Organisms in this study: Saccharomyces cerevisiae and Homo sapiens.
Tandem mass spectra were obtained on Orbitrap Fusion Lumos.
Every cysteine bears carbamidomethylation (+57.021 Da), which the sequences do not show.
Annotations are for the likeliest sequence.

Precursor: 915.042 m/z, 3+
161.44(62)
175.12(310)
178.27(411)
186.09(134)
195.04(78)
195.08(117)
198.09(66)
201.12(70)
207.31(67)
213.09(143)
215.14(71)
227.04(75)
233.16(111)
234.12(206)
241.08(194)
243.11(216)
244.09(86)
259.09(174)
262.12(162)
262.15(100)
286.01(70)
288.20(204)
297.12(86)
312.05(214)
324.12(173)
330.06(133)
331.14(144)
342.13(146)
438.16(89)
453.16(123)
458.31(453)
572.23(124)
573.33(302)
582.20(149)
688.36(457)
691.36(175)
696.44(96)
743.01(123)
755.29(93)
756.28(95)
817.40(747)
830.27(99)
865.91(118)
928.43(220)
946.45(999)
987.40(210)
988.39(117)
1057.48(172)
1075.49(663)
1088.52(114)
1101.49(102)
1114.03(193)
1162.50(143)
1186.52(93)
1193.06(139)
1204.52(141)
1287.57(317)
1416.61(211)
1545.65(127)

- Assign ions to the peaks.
  175.12 (y1); 186.09 (b2); 241.08 (EE-H2O internal); 243.11 (b3); 244.09 (EN internal); 259.09 (EE internal); 288.20 (y2); 297.12 (b4-NH3); 458.31 (y4); 572.23 (b6); 573.33 (y5); 688.36 (y6); 755.29 (b8-H2O); 756.28 (b8-NH3); 817.40 (y7); 928.43 (y8-H2O); 946.45 (y8); 987.40 (b10); 988.39 (b10 13C); 1057.48 (y9-H2O); 1075.49 (y9); 1186.52 (y10-H2O); 1204.52 (y10); 1287.57 (y11-H3PO4); 1416.61 (y12-H3PO4); 1545.65 (y13-H3PO4)

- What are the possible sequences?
  ANGAEENSVDLEET(+79.97)EEEEDDGLIR
Match confidence: 98%

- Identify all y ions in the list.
  y1, y2, y4, y5, y6, y7, y8, y9 and y10.

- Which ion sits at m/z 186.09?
  The peak at m/z 186.09 belongs to b2, i.e. the first 2 residues (AN), charge 1+.

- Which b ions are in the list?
  b2, b3, b6 and b10.